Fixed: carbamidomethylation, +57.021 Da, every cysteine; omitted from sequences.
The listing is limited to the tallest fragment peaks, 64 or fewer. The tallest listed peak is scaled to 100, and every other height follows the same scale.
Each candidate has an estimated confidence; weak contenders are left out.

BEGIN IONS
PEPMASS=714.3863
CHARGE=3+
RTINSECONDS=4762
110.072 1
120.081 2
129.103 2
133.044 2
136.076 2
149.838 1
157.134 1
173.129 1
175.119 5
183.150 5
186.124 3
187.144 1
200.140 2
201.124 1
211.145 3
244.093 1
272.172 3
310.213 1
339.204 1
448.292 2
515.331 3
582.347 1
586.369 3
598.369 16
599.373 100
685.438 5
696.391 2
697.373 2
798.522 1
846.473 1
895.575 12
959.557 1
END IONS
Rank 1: SK[GG]LGENETCIPIVAGIVAR 0.90
Modified residues: a diglycine remnant of ubiquitin on K2; Molecular formula: C91H157N27O30S; Calculated mass: 2140.1310 Da; Precursor error: +2.8 ppm; Cleavages seen: 6 of 18; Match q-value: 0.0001; Species: Homo sapiens; Neutral mass: 2140.137 Da
Peaks accounted for:
* 133.044 = Imm-C(cam)
* 175.119 = y1
* 448.292 = y9^2
* 515.331 = y5
* 586.369 = y6
* 685.438 = y7
* 798.522 = y8
* 895.575 = y9

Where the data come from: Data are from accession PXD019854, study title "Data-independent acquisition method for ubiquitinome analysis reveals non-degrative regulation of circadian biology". Taxon: Homo sapiens. Sample details: strain: U2OS; material: cells; treatment: MG132 (proteasome inhibitor); dose: 10 µM; time: 4 h; medium: DMEM with 10% fetal bovine serum; extract: diGly (K-ε-GG) antibody enrichment; fraction: pool P2. Proteolytic enzyme: trypsin. Instrument = Q Exactive; fragmentation = HCD.